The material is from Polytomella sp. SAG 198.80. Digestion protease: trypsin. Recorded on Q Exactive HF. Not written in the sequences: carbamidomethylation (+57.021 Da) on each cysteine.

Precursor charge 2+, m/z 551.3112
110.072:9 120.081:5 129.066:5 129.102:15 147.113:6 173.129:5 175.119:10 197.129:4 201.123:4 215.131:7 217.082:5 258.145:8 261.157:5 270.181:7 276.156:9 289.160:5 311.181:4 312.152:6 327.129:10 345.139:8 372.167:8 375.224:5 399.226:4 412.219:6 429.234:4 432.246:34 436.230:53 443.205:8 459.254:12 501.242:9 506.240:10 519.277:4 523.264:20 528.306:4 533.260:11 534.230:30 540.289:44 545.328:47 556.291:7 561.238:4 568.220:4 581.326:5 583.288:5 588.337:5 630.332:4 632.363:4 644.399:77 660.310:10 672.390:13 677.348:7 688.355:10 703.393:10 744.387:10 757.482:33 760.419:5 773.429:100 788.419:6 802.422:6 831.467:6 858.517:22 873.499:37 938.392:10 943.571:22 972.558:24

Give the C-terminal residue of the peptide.
Residue: lysine (K).

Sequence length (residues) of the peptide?
The peptide is 11 residues long.

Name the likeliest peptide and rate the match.
GADTIVLGVEK
Confidence in the match: very strong
Not ruled out: none found

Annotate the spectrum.
147.113 y1; 276.156 y2; 375.224 y3; 432.246 y4; 545.328 y5; 644.399 y6; 757.482 y7; 858.517 y8; 129.066 b2; 345.139 b4; 129.102 y1-H2O; 258.145 y2-H2O; 528.306 y5-NH3; 327.129 b4-H2O; 270.181 int VLG; 399.226 int LGVE; 429.234 int DTIV

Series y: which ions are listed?
y1, y2, y3, y4, y5, y6, y7 and y8.

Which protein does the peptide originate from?
Proteasome subunit alpha type (PPAR00522_LOCUS1195, A0A7S0Y9V0, Polytomella parva), residues 39 to 49.